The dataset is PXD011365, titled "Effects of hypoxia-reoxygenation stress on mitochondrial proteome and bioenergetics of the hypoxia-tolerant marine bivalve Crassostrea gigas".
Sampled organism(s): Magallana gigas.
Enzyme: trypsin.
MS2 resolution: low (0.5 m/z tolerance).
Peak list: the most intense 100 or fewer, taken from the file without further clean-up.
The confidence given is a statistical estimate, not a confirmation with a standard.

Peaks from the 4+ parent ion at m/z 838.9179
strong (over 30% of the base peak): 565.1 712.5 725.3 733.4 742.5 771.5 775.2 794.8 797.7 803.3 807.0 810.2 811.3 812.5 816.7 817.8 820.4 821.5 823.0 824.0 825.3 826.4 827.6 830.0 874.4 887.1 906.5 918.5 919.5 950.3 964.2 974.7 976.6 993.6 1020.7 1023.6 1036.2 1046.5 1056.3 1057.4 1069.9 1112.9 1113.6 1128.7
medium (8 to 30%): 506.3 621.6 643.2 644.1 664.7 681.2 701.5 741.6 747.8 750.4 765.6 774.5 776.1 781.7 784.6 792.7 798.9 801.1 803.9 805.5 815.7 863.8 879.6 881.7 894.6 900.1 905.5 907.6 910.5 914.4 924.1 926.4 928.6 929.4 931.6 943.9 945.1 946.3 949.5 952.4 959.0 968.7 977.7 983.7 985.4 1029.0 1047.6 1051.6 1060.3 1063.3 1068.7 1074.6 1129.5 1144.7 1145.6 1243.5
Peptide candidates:
1. IASDFADHSEAALAGDKNLLANPINAYLYM(+15.99)K	99%
Modifications: oxidation on M30; Precursor mass error: -0.6 ppm; Backbone bonds with an ion: 5 of 30
Labelled peaks: 733.4 (y5), 918.5 (y7), 919.5 (y7+i), 926.4 (b9-H2O), 964.2 (b19²⁺), 1020.7 (b20²⁺ or b29³⁺), 1056.3 (b21²⁺), 1069.9 (y19²⁺ or b30³⁺), 1128.7 (y9), 1129.5 (y9+i)